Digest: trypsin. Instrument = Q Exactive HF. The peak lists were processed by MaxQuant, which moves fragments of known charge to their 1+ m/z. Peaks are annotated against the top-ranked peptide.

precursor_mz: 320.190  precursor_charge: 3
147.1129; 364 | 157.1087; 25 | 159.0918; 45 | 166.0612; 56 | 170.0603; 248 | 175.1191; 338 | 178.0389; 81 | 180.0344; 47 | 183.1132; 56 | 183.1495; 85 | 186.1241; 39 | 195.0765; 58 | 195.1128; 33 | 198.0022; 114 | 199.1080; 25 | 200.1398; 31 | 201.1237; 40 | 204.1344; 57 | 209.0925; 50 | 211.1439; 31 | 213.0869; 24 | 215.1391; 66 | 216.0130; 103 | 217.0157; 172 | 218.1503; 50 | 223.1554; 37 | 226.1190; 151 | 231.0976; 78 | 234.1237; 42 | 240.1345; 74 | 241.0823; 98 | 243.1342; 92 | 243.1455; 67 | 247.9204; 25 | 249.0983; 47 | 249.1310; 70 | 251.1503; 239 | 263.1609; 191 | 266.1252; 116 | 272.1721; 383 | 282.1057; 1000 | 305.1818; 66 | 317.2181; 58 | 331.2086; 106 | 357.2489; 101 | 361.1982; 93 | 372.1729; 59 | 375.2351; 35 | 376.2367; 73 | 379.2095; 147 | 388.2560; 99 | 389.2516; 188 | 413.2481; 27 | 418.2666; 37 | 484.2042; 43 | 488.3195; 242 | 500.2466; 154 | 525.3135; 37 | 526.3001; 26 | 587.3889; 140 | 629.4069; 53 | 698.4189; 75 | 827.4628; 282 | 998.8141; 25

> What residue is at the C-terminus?
K, lysine.

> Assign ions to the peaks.
147.1129: y1
827.4628: y7-H2O
488.3195: y4
389.2516: y3
587.3889: y5
243.1342: b2
698.4189: y6-H2O
215.1391: a2
372.1729: b3

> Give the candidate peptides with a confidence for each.
LEEVVNKK
P(correct): 0.95

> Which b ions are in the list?
b2 and b3.

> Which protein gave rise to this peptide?
Zinc finger CCCH domain-containing protein 15 (Zc3h15, Q3TIV5), residues 158 to 165.

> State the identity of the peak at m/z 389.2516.
That peak, m/z 389.2516, is y3: the last 3 residues (NKK), charge 1+.